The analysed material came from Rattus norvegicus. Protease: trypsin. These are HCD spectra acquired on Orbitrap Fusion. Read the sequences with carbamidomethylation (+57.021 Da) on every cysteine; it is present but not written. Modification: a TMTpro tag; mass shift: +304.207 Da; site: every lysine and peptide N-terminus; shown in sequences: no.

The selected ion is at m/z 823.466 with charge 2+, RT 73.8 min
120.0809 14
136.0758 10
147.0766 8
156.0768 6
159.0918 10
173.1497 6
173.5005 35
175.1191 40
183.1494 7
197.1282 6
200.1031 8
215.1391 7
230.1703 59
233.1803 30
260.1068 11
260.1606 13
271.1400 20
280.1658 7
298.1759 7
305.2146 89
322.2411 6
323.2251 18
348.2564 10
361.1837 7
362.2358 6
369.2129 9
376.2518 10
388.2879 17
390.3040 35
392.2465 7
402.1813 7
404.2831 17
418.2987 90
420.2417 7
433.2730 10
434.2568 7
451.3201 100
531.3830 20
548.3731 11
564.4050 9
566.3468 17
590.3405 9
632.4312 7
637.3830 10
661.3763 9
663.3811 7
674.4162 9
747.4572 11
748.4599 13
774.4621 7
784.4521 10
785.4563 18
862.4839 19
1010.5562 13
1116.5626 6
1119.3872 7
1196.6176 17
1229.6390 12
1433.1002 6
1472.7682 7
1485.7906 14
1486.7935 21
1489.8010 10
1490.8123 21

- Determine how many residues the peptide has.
  Number of residues: 9.

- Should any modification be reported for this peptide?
  No, there is none to report.

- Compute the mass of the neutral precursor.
  1644.917 Da, i.e. (m/z − 1.00728) × 2.

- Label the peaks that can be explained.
  120.0809: F immonium; 305.2146: tag ion; 390.3040: a1; 418.2987: b1; 451.3201: y1; 531.3830: b2; 566.3468: y2; 632.4312: b3; 637.3830: y3; 747.4572: b4; 784.4521: y4; 862.4839: b5

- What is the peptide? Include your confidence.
  ILTDDFADK (prob. 99%)

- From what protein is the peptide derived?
  Histone-lysine N-methyltransferase SETDB1 (Setdb1, D4A081), residues 868 to 876.

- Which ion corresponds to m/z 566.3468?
  m/z 566.3468 is y2: the last 2 residues (DK), charge 1+.

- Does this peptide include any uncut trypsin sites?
  Zero.

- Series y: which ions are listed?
  y1, y2, y3 and y4.